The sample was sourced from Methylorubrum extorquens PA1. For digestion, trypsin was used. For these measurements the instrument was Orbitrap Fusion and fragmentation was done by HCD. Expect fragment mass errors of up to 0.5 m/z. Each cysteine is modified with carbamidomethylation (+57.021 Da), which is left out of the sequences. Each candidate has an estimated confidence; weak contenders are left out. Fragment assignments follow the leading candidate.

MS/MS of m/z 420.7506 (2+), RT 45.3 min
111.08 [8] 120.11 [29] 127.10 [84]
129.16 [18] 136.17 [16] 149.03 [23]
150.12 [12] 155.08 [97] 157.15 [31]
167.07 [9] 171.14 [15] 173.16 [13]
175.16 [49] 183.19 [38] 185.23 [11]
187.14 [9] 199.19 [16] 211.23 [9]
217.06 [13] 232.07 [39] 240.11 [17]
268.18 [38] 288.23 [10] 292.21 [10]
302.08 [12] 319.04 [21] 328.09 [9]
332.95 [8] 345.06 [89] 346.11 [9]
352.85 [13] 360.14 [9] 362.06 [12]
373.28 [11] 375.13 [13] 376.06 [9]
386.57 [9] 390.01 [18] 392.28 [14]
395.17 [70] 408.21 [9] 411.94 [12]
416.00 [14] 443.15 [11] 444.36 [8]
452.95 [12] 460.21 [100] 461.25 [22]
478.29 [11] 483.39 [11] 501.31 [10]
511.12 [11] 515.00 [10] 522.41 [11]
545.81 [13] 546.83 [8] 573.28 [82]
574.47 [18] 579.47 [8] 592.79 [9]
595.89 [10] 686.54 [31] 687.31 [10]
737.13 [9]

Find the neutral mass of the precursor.
Computed: 839.487 Da. Method: (m/z − 1.00728) × 2.

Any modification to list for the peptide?
No, nothing to report.

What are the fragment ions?
  175.16 y1
  345.06 y3
  573.28 y5
  686.54 y6
  392.28 y7^2
  155.08 b2
  268.18 b3
  157.15 y1-H2O
  478.29 b5-H2O
  127.10 a2
  240.11 a3
  411.94 p-H2O^2
  574.47 y5 iso1

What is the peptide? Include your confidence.
GPLVEAVR [98%]

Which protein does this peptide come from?
Patatin-like phospholipase family protein (KEC54_12775, A0AAX3WP69), residues 151 to 158 (not unique: other genes encoding it, 2).

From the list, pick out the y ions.
y1, y3, y5, y6 and y7.

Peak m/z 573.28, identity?
For m/z 573.28, the assignment is y5: the last 5 residues (VEAVR), charge 1+.